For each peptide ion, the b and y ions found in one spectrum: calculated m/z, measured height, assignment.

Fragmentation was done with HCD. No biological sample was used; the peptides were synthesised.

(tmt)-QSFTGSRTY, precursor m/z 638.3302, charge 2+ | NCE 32
182.081	270	y1
283.129	340	y2
358.229	519	b1
445.261	270	b2
497.269	919	b7(2+)
547.793	370	b8(2+)
583.283	130	y5
592.329	380	b3
684.331	240	y6
693.377	400	b4
750.398	410	b5
831.400	240	y7
837.430	390	b6
918.432	999	y8

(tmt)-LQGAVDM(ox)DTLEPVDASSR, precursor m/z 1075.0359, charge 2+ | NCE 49
175.119	519	y1
262.151	160	y2
343.254	659	b1
349.183	100	y3
420.220	999	y4
471.313	460	b2
528.334	470	b3
535.247	70	y5
599.371	430	b4
634.315	20	y6
698.440	120	b5
731.368	280	y7
813.467	210	b6
973.495	110	y9
1074.543	50	y10
1075.529	30	b8

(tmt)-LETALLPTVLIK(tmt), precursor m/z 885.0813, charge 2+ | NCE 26
343.254	110	b1
376.276	230	y1
472.297	130	b2
489.360	110	y2
573.345	90	b3
602.444	120	y3
644.382	180	b4
701.512	30	y4
757.466	340	b5
802.560	20	y5
870.550	999	b6
899.613	999	y6
1012.697	210	y7
1068.650	30	b8
1125.781	100	y8
1167.719	40	b9
1196.818	50	y9
1280.803	60	b10
1297.866	120	y10
1393.887	80	b11
1426.908	70	y11

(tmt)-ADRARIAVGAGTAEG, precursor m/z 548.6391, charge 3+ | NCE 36
205.082	163	y2
276.119	61	y3
286.671	41	b3(2+)
416.234	143	b2
492.301	82	b7(2+)
570.346	122	b9(2+)
605.865	143	b10(2+)
634.375	673	b11(2+)
684.899	999	b12(2+)
720.418	999	b13(2+)

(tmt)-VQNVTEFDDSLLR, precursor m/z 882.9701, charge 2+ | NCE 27
175.119	500	y1
329.239	500	b1
457.297	250	b2
488.319	999	y4
603.346	749	y5
670.409	250	b4

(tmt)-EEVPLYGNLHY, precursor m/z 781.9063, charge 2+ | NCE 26
319.140	659	y2
359.213	30	b1
432.224	80	y3
488.255	120	b2
546.267	40	y4
587.324	450	b3
603.289	110	y5
684.377	30	b4
691.369	979	b10(2+)
766.352	90	y6
797.461	400	b5
960.524	210	b6
976.489	180	y8
1017.545	130	b7
1075.557	50	y9
1131.588	519	b8
1204.600	20	y10
1244.672	999	b9

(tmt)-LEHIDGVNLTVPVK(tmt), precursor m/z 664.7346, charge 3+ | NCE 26
286.702	170	y3(2+)
336.236	20	y4(2+)
376.276	80	y1
419.237	20	b5(2+)
447.748	80	b6(2+)
475.344	30	y2
497.282	100	b7(2+)
554.303	410	b8(2+)
572.397	999	y3
609.356	30	b3
610.845	290	b9(2+)
661.369	170	b10(2+)
671.465	140	y4
710.904	50	b11(2+)
722.440	30	b4
772.513	130	y5
837.467	30	b5
885.597	30	y6
894.488	10	b6
993.557	50	b7
999.640	30	y7
1107.600	20	b8
1220.684	10	b9
1321.731	10	b10
1420.800	20	b11

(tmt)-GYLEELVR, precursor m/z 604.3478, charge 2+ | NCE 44
175.119	999	y1
274.187	100	y2
287.192	210	b1
387.271	280	y3
450.255	390	b2
516.314	230	y4
563.339	370	b3
645.357	60	y5
692.382	609	b4
758.441	60	y6
821.424	739	b5
921.504	40	y7
934.508	130	b6

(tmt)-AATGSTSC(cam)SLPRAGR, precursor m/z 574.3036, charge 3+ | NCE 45
175.119	999	y1
232.140	148	y2
278.669	185	y5(2+)
301.207	530	b1
303.178	419	y3
335.211	49	y6(2+)
372.244	555	b2
378.727	74	y7(2+)
458.743	37	y8(2+)
473.292	419	b3
502.259	37	y9(2+)
530.314	814	b4
552.783	37	y10(2+)
556.331	197	y5
596.299	37	y11(2+)
617.346	703	b5
624.809	62	y12(2+)
669.415	25	y6
675.333	99	y13(2+)
710.852	123	y14(2+)
718.393	296	b6
756.448	49	y7
773.896	62	b14(2+)
805.425	185	b7
916.478	49	y8
965.456	74	b8
1003.510	37	y9
1052.488	62	b9
1104.558	37	y10
1191.590	37	y11
1248.611	37	y12

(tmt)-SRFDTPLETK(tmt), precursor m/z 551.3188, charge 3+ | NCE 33
237.155	20	b2(2+)
368.203	999	b4(2+)
376.276	80	y1
408.755	60	y5(2+)
418.727	180	b5(2+)
467.253	20	b6(2+)
477.323	180	y2
523.795	80	b7(2+)
588.317	110	b8(2+)
606.366	160	y3
638.840	20	b9(2+)
719.450	50	y4
735.399	30	b4
816.503	120	y5
836.446	10	b5
917.551	160	y6

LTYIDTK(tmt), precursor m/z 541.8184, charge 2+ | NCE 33
215.139	170	b2
353.221	20	y4(2+)
376.276	180	y1
378.202	90	b3
434.753	20	y5(2+)
477.323	490	y2
491.286	10	b4
592.350	999	y3
705.434	320	y4
868.498	150	y5
969.545	20	y6

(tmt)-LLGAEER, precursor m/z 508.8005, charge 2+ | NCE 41
175.119	999	y1
304.162	579	y2
343.254	370	b1
433.204	20	y3
456.338	170	b2
504.241	30	y4
513.360	370	b3
561.263	130	y5
584.397	380	b4
674.347	250	y6
713.440	330	b5